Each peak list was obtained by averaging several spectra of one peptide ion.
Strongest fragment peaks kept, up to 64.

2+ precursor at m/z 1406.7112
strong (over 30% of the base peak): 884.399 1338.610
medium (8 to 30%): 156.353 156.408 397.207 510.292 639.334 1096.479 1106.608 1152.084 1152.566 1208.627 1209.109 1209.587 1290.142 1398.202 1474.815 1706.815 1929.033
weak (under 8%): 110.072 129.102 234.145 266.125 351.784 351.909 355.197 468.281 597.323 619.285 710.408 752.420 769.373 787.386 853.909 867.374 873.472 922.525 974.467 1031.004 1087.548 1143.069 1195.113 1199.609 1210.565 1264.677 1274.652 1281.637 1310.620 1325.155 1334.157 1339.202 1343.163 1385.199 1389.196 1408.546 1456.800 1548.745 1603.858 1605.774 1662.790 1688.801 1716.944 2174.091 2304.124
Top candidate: HQAFREDPDLEPLGTPSGLIEIYSK
How sure: 0.99
Formula: C126H194N32O41
Theoretical neutral mass: 2811.4079 Da
Matched intensity: 72%
Backbone bonds with an ion: 16 of 24
Protein's organism: Escherichia coli
Residues the ladder does not order: H1-Q2, A3-E6, P8-D9, P12-L13, P16-S17, S24-K25
Ion assignments: Imm-H at 110.07, y1-H2O at 129.10, y2 at 234.15, b2 at 266.13, internal-PSGL at 355.20, y3 at 397.21, internal-PSGLI at 468.28, y4 at 510.29, internal-PSGLIE at 597.32, y5 at 639.33, y6 at 752.42, b6 at 769.37, b15^2+ at 853.91, b7-NH3 at 867.37, b7 at 884.40, y8 at 922.53, b18^2+ at 974.47, b19^2+ at 1031.00, b20^2+ at 1087.55, b9 at 1096.48, y10 at 1106.61, b21-H2O^2+ at 1143.07, b22-H2O^2+ at 1199.61, y12 at 1264.68, b23-NH3^2+ at 1281.64, b23^2+ at 1290.14, a11 at 1310.62, b24-NH3^2+ at 1325.16, b11 at 1338.61, precursor-NH3^2+ at 1398.20, y14-H2O at 1456.80, y14 at 1474.82, b13 at 1548.75, y15 at 1603.86, b14 at 1605.77, b15-H2O at 1688.80, b15 at 1706.82, y16 at 1716.94, y18 at 1929.03, b20 at 2174.09

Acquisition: The sample was prepared from Escherichia coli. Fragmentation method: HCD.